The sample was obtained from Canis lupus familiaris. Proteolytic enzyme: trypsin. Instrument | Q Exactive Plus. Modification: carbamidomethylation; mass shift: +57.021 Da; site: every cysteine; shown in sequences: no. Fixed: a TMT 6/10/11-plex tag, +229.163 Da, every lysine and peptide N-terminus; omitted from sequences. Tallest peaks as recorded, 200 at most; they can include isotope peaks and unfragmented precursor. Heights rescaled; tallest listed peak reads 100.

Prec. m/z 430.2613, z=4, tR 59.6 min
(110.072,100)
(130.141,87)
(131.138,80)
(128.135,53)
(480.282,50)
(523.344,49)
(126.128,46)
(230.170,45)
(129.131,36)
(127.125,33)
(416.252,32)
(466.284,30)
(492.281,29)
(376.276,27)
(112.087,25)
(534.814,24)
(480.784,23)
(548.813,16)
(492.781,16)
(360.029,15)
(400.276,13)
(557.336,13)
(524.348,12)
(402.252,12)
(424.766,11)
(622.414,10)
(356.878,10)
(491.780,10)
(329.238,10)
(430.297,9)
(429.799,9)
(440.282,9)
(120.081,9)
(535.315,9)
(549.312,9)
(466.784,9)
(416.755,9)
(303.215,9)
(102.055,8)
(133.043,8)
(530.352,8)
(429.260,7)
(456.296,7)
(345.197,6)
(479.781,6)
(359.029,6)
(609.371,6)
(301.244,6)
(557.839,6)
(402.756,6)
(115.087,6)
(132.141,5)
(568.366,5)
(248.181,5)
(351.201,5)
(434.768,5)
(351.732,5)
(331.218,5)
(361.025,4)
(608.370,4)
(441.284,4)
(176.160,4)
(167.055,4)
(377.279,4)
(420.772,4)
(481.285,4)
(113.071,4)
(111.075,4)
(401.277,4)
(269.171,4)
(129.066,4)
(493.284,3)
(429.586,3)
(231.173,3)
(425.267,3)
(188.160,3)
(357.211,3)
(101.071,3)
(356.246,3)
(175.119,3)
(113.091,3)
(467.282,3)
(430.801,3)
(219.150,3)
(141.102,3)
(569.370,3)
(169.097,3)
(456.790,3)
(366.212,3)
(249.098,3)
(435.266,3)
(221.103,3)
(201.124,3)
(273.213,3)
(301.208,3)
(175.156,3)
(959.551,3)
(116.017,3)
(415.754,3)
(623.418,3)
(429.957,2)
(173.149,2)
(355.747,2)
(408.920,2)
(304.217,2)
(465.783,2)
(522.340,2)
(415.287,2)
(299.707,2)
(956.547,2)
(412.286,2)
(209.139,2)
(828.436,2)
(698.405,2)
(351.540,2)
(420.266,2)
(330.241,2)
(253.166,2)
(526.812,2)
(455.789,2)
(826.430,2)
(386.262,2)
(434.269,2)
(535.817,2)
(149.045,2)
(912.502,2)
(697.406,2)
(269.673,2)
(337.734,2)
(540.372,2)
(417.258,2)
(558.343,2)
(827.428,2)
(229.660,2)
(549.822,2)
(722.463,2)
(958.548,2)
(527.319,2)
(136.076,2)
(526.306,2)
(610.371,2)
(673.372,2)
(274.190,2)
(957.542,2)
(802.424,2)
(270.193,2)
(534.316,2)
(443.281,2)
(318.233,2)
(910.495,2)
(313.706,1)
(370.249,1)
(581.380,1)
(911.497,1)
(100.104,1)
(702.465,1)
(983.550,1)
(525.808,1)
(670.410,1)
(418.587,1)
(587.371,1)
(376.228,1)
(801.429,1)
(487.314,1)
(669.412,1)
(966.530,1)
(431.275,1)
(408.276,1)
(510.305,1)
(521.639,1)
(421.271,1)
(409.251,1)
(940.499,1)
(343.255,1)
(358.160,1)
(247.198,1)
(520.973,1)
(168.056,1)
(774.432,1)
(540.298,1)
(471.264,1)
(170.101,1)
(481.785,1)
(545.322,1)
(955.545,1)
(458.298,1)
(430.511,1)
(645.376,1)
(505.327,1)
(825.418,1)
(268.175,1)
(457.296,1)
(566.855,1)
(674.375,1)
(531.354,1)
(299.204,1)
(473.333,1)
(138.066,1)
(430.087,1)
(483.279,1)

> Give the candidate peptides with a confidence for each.
DKEQHVFK (confidence 0.99)

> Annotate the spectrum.
| m/z | ion |
|---|---|
| 101.071 | immonium Q |
| 102.055 | immonium E |
| 110.072 | immonium H |
| 111.075 | immonium H isotope |
| 120.081 | immonium F |
| 126.128 | reporter ion |
| 127.125 | reporter ion |
| 128.135 | reporter ion |
| 129.131 | reporter ion |
| 130.141 | reporter ion |
| 131.138 | reporter ion |
| 132.141 | reporter ion isotope |
| 230.170 | whole tag |
| 231.173 | whole tag isotope |
| 345.197 | b1+ |
| 351.732 | b2++ |
| 366.212 | b5+++ |
| 376.276 | y1+ |
| 377.279 | y1+ isotope |
| 416.252 | b3++ |
| 416.755 | b3++ isotope |
| 417.258 | b3++ 2nd isotope |
| 480.282 | b4++ |
| 480.784 | b4++ isotope |
| 481.285 | b4++ 2nd isotope |
| 481.785 | b4++ 3rd isotope |
| 523.344 | y2+ |
| 524.348 | y2+ isotope |
| 540.298 | b5-NH3++ |
| 548.813 | b5++ |
| 549.312 | b5++ isotope |
| 622.414 | y3+ |
| 623.418 | y3+ isotope |
| 959.551 | b4+ |

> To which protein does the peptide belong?
Complement factor B (CFB, A0A8C0RS56), residues 477 to 484.

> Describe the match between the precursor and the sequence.
Taking 430.2606 as the calculated m/z, the error equals +1.7 ppm.